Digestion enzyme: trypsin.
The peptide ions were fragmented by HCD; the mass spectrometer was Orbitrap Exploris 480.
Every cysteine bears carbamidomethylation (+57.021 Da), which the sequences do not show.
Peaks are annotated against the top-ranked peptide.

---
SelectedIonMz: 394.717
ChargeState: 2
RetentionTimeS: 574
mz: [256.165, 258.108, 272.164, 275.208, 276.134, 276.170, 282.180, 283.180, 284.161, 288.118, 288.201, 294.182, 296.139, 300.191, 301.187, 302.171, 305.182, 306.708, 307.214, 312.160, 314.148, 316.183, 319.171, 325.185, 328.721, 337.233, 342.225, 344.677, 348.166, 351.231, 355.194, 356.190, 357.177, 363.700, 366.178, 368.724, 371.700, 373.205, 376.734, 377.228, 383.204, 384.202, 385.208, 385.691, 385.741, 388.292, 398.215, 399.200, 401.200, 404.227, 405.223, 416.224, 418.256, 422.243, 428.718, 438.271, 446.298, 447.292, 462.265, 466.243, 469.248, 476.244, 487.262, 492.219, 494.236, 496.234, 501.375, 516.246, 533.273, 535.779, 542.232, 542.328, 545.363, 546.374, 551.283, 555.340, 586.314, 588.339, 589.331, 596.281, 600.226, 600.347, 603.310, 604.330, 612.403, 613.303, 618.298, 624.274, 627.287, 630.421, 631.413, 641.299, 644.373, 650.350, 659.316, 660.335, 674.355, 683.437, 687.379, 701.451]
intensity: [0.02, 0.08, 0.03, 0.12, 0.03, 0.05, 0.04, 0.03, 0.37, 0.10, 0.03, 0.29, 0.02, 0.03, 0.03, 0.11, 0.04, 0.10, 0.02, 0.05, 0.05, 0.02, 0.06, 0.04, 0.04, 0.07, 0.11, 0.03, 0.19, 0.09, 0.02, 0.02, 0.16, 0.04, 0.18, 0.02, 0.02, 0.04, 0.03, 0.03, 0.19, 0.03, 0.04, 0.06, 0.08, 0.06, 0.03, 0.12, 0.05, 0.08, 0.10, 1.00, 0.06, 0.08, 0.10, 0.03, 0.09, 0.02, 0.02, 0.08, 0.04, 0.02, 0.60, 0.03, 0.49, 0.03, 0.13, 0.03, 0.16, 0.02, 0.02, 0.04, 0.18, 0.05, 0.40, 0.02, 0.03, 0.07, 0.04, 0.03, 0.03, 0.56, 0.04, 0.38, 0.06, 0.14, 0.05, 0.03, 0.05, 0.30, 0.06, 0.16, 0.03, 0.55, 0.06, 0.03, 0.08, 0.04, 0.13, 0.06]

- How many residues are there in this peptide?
  8 residues in total.

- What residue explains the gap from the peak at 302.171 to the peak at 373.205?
  The peaks are 71.034 apart, matching alanine (A) with residue mass 71.037.

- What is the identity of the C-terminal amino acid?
  The residue is arginine (R).

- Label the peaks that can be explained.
  319.171 y3 +GSR | 416.224 y4 +P | 487.262 y5 +A | 600.347 y6 +L | 687.379 y7 +S | 302.171 b3 +TSL | 373.205 b4 +A | 398.215 y4-H2O | 399.200 y4-NH3 | 469.248 y5-H2O | 284.161 b3-H2O | 355.194 b4-H2O | 282.180 internal LAP

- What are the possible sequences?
  TSLAPGSR, 99%
Further peaks fit a co-eluting peptide: SAELIKK, 2+, precursor 394.75. Ions: 275.208 y2 | 288.118 b3 | 388.292 y3 | 401.200 b4 | 501.375 y4 | 630.421 y5 | 701.451 y6